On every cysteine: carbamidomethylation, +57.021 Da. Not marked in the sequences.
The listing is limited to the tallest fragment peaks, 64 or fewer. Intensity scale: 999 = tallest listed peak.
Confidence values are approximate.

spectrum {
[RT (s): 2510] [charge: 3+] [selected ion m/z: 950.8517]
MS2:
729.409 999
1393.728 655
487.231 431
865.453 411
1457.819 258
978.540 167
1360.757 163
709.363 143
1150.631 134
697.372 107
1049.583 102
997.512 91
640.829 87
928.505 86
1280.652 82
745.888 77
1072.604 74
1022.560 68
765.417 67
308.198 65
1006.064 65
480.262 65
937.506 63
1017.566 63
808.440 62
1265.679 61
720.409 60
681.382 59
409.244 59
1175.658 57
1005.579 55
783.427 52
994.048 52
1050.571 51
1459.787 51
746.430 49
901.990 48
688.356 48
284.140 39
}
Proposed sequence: AGEGGQDLLRPWLPPLTALGVTQFSAR (90%)
Modified residues: none
Theoretical neutral mass: 2849.5188 Da
Precursor error: +5.1 ppm
Explained intensity: 75%
Bonds covered: 12 of 26
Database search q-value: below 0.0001
Species: Myxococcus xanthus
Measured neutral mass: 2849.533 Da
Fragment ions:
480.262 y4
709.363 y6
808.440 y7
865.453 y8
978.540 y9
1049.583 y10
1150.631 y11
1360.757 y13
1457.819 y14
729.409 y14^2+
1005.579 y18^2+
997.512 b10
1280.652 b12
640.829 b12^2+
1393.728 b13
697.372 b13^2+
745.888 b14^2+
720.409 y14-H2O^2+
688.356 b13-H2O^2+
928.505 b18-NH3^2+
284.140 internal-PW
308.198 internal-LPP
409.244 internal-PPLT

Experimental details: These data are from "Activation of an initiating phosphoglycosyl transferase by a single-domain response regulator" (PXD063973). The sample is from Myxococcus xanthus DK 1622. The study asks how the phosphorylated single-domain response regulator EpsW activates exopolysaccharide biosynthesis in Myxococcus xanthus. It compares whole-cell proteomes of an epsW deletion mutant and wild type, and uses MiniTurbo proximity labelling (mTurbo-EpsW versus an sfGFP-mTurbo control) in wild type, difE and difD difG mutant backgrounds to find EpsW interaction partners. Recorded for this sample: strain: DK1622 background; material: cells. The protease used was trypsin. Mass spectrometer Orbitrap Exploris 480, fragmentation HCD.